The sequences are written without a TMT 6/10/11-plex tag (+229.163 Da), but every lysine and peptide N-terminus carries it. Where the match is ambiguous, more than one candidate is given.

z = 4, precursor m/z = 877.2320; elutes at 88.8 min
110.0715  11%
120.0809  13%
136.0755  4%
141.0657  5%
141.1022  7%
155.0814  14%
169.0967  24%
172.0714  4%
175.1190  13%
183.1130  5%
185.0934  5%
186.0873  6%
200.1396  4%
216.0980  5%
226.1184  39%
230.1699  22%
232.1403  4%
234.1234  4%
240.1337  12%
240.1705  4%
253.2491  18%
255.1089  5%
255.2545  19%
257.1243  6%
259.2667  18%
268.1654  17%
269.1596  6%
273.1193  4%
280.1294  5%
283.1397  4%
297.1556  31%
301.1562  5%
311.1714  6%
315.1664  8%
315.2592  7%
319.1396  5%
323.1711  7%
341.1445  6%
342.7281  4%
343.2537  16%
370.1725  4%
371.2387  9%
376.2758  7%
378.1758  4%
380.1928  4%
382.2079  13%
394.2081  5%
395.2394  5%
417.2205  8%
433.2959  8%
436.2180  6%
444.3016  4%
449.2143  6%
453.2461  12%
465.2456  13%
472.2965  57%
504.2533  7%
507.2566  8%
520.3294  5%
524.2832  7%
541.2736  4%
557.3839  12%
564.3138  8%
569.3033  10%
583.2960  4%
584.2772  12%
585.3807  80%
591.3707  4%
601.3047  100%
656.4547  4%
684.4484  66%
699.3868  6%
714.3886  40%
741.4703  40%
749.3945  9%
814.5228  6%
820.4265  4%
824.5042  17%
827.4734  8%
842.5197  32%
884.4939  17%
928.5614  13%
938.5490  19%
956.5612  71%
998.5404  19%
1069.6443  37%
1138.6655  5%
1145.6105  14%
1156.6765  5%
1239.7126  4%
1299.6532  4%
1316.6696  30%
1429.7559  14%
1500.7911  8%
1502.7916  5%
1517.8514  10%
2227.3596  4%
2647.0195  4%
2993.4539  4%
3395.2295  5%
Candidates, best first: {"IEIVGTNISTPGAAPAVNAALGNFNGILPSGQGR": 0.99}
Modifications: only the fixed ones
Chemical formula: C151[13C]4H254N43[15N]O48
Mass error: +2.8 ppm
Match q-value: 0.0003
From protein: THO complex subunit 4A (KIW84_075973, A0A9D4VV41)
Position in protein: 161-194
Species: Pisum sativum
Matched peaks: 175.1190 = y1, 232.1403 = y2, 417.2205 = y4, 504.2533 = y5, 601.3047 = y6, 301.1562 = y6 2+, 714.3886 = y7, 827.4734 = y8, 884.4939 = y9, 998.5404 = y10, 1145.6105 = y11, 1316.6696 = y13, 1429.7559 = y14, 1500.7911 = y15, 343.2537 = b1, 472.2965 = b2, 585.3807 = b3, 684.4484 = b4, 741.4703 = b5, 842.5197 = b6, 956.5612 = b7, 1069.6443 = b8, 1156.6765 = b9, 583.2960 = y6-H2O, 584.2772 = y6-NH3, 1299.6532 = y13-NH3, 824.5042 = b6-H2O, 938.5490 = b7-H2O, 1138.6655 = b9-H2O, 1239.7126 = b10-H2O, 315.2592 = a1, 444.3016 = a2, 557.3839 = a3, 656.4547 = a4, 814.5228 = a6, 928.5614 = a7, 141.1022 = internal AP-CO, 155.0814 = internal PG, 169.0967 = internal AP, 172.0714 = internal GN, 185.0934 = internal PS, 186.0873 = internal NA, 216.0980 = internal TN, 226.1184 = internal PGA, 240.1337 = internal AAP, 255.1089 = internal GTN-H2O, 257.1243 = internal NAA, 268.1654 = internal PAV, 273.1193 = internal GTN, 297.1556 = internal PGAA, 311.1714 = internal AAPA, 315.1664 = internal NIS, 319.1396 = internal GNF, 370.1725 = internal PSGQ, 382.2079 = internal PAVN, 394.2081 = internal PGAAP, 453.2461 = internal PAVNA, 465.2456 = internal PGAAPA, 524.2832 = internal PAVNAA, 120.0809 = F immonium, 230.1699 = cleaved tag

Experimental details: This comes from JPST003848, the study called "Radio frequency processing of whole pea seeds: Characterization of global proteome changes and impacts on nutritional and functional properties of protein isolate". Sampled organism(s): Lathyrus oleraceus subsp. oleraceus. Sample details: material: seed protein isolate. Proteins were subjected to digestion with trypsin. Spectrometer: Q Exactive.